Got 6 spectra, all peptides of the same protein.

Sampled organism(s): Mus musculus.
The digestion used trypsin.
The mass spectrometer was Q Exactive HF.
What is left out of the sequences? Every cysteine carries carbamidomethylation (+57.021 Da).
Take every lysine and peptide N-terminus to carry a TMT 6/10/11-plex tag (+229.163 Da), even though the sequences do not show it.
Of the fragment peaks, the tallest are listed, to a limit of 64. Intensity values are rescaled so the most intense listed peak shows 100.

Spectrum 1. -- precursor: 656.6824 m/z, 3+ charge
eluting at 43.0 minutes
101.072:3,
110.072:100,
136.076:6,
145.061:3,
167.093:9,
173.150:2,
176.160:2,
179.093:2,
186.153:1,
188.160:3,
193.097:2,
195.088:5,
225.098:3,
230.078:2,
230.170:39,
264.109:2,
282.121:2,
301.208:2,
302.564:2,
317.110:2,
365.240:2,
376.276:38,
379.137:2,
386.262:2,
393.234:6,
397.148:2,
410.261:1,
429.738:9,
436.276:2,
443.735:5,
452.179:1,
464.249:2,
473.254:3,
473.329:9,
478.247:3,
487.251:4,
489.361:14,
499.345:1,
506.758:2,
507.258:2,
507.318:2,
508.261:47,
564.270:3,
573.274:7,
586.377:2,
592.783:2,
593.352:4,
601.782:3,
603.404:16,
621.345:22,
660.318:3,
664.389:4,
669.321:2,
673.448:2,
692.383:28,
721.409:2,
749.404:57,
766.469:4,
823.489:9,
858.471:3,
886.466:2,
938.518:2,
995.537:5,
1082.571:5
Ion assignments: y1 +K at 376.276; y2 +I at 489.361; y3 +N at 603.404; y4 +Y at 766.469; y5 +G at 823.489; y6 +D at 938.518; y7 +G at 995.537; y8 +S at 1082.571; b1 +Y at 393.234; b2 +D at 508.261; b3 +I at 621.345; b4 +A at 692.383; b5 +G at 749.404; b6 +H at 886.466; b6(2+) at 443.735; b7(2+) +S at 487.251; b9(2+) +GD at 573.274; b10(2+) +G at 601.782; y3-17 at 586.377; b7-18(2+) at 478.247; b8-18(2+) at 506.758; b9-18(2+) at 564.270; b10-18(2+) at 592.783; a1 at 365.240; a3 at 593.352; a4 at 664.389; a5 at 721.409; a6 at 858.471; int(SG) at 145.061; int(GH-28) at 167.093; int(GH) at 195.088; int(HS) at 225.098; int(GDG) at 230.078; int(GHS-18) at 264.109; int(GHS) at 282.121; int(SGDG) at 317.110; int(HSGD) at 397.148; immonium H at 110.072; immonium Y at 136.076; whole tag at 230.170; b8-18(2+) iso1 at 507.258
Putative peptide: YDIAGHSGDGYNIK
How sure: almost certain, 99%

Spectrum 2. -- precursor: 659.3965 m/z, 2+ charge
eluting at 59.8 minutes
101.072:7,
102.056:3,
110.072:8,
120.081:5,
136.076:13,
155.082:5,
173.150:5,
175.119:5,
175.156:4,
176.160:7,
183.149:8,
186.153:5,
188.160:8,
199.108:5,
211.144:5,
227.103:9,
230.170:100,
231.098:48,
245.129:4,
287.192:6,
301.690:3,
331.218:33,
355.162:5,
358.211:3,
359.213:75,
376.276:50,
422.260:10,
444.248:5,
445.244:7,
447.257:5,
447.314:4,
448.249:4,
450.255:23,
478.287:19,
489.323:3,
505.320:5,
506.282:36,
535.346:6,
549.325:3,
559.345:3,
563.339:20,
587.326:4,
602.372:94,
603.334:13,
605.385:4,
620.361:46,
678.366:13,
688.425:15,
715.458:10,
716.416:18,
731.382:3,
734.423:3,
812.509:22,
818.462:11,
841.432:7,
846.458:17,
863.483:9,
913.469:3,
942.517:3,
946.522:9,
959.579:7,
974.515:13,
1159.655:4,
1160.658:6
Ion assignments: y1 +K at 376.276; y2 +E at 505.320; y3 +P at 602.372; y4 +L at 715.458; y5 +P at 812.509; y6 +F at 959.579; b1 +E at 359.213; b2 +F at 506.282; b3 +P at 603.334; b4 +L at 716.416; b6 +PE at 942.517; a1 at 331.218; a2 at 478.287; a4 at 688.425; int(PL-28) at 183.149; int(PE-28) at 199.108; int(PL) at 211.144; int(PE) at 227.103; int(FP) at 245.129; int(FPL) at 358.211; immonium E at 102.056; immonium F at 120.081; whole tag at 230.170
Putative peptide: EFPLPEK
How sure: almost certain, 99%

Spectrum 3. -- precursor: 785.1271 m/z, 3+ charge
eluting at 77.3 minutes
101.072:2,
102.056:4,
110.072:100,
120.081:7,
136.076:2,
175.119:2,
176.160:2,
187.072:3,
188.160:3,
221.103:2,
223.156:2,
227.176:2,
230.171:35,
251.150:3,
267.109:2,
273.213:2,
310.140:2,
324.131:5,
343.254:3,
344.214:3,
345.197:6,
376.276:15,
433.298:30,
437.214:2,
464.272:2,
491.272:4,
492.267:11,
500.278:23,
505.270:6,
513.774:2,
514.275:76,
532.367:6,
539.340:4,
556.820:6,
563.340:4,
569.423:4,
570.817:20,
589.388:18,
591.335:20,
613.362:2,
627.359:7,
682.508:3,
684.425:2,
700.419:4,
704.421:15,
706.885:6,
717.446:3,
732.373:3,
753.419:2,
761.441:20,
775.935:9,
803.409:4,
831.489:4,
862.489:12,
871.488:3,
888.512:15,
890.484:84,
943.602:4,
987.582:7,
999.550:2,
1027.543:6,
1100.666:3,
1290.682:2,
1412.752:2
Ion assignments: y1 +K at 376.276; y2 +G at 433.298; y3 +V at 532.367; y4 +G at 589.388; y5 +Q at 717.446; y6 +N at 831.489; y7 +G at 888.512; y8 +V at 987.582; y9 +L at 1100.666; b1 +D at 345.197; b2 +F at 492.267; b3 +V at 591.335; b4 +L at 704.421; b5 +G at 761.441; b6 +E at 890.484; b7 +H at 1027.543; b7(2+) at 514.275; b8(2+) +L at 570.817; b9(2+) +L at 627.359; y5-17 at 700.419; y7-17 at 871.488; b7-18(2+) at 505.270; a2 at 464.272; a3 at 563.340; a6 at 862.489; a7 at 999.550; int(GE) at 187.072; int(HL-28) at 223.156; int(LL) at 227.176; int(HL) at 251.150; int(EH) at 267.109; int(GEH) at 324.131; int(LGEH) at 437.214; immonium Q at 101.072; immonium E at 102.056; immonium H at 110.072; immonium F at 120.081; whole tag at 230.171
Putative peptide: DFVLGEHLLLVGNQGVGK
How sure: almost certain, 99%

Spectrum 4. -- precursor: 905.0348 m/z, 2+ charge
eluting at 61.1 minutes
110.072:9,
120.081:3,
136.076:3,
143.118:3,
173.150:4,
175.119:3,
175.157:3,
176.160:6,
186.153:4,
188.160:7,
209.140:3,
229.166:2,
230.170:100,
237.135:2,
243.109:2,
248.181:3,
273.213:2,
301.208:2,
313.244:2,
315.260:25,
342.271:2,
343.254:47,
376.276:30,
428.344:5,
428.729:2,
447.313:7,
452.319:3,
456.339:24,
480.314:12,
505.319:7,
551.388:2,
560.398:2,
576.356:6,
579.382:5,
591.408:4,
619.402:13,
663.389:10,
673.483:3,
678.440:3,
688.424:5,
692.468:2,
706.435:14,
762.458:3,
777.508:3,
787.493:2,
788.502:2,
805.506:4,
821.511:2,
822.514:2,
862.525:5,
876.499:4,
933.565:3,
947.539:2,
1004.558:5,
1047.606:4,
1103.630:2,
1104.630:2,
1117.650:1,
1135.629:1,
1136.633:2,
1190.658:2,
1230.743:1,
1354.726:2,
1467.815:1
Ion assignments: y1 +K at 376.276; y2 +E at 505.319; y3 +A at 576.356; y4 +S at 663.389; y5 +V at 762.458; y6 +N at 876.499; y7 +A at 947.539; y8 +G at 1004.558; y9 +V at 1103.630; y10 +S at 1190.658; b1 +L at 343.254; b2 +L at 456.339; b3 +Y at 619.402; b4 +S at 706.435; b5 +V at 805.506; b6 +G at 862.525; b7 +A at 933.565; b8 +N at 1047.606; b4-18 at 688.424; b5-18 at 787.493; a1 at 315.260; a2 at 428.344; a3 at 591.408; a4 at 678.440; a5 at 777.508; int(GAN) at 243.109; immonium Y at 136.076; whole tag at 230.170; y9 iso1 at 1104.630
Putative peptide: LLYSVGANVSAEK
How sure: almost certain, 99%

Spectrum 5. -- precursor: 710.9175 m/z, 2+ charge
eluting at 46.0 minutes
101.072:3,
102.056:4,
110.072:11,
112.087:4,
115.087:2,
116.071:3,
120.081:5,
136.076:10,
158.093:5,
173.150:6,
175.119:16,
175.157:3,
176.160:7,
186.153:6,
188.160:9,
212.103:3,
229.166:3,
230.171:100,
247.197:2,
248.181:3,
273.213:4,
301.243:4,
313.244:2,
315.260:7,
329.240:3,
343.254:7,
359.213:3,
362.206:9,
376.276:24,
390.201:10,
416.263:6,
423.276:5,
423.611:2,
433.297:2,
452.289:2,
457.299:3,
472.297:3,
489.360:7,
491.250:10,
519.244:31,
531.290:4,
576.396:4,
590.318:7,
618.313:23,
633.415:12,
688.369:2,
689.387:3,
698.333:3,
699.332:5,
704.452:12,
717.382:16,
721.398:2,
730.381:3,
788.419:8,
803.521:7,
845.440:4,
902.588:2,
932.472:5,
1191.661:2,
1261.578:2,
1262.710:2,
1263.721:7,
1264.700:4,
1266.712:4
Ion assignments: y1 +K at 376.276; y2 +L at 489.360; y3 +S at 576.396; y4 +G at 633.415; y5 +A at 704.452; y6 +V at 803.521; y7 +V at 902.588; b1 +C at 390.201; b2 +E at 519.244; b3 +V at 618.313; b4 +V at 717.382; b5 +A at 788.419; b6 +G at 845.440; b7 +S at 932.472; a1 at 362.206; a2 at 491.250; a3 at 590.318; a4 at 689.387; immonium E at 102.056; whole tag at 230.171
Putative peptide: CEVVAGSLK
How sure: almost certain, 99%

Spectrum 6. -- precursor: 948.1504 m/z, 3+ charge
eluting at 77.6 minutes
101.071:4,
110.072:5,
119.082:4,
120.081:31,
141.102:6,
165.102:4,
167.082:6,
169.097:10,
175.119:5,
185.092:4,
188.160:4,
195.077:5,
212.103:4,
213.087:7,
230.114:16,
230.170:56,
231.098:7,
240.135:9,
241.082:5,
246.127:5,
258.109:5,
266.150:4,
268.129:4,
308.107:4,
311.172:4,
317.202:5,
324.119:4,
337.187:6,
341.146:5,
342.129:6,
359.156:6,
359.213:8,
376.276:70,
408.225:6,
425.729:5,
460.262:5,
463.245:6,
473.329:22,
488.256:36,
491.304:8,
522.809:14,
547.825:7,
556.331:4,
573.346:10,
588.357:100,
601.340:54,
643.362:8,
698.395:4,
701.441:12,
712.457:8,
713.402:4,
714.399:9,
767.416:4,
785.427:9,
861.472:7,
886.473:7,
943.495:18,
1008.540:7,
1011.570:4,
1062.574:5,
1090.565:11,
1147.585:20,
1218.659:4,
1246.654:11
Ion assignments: y1 +K at 376.276; y2 +D at 491.304; y3 +P at 588.357; y4 +I at 701.441; y5 +C at 861.472; y6 +F at 1008.540; b1 +E at 359.213; b2 +E at 488.256; b3 +L at 601.340; b4 +P at 698.395; b5 +S at 785.427; b6 +T at 886.473; b7 +G at 943.495; b8 +F at 1090.565; b9 +G at 1147.585; b10 +V at 1246.654; b5-18 at 767.416; a2 at 460.262; a3 at 573.346; a8 at 1062.574; a10 at 1218.659; int(PS-18) at 167.082; int(PS) at 185.092; int(TQ-18) at 212.103; int(PD) at 213.087; int(TQ) at 230.114; int(ET) at 231.098; int(QE) at 258.109; int(FC) at 308.107; int(TQE-18) at 341.146; int(TQE) at 359.156; immonium Q at 101.071; immonium F at 120.081; whole tag at 230.170
Putative peptide: EELPSTGFGVTQETEFCIPDK
How sure: almost certain, 99%

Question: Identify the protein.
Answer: von Willebrand factor A domain-containing protein 8 (Vwa8, Q8CC88).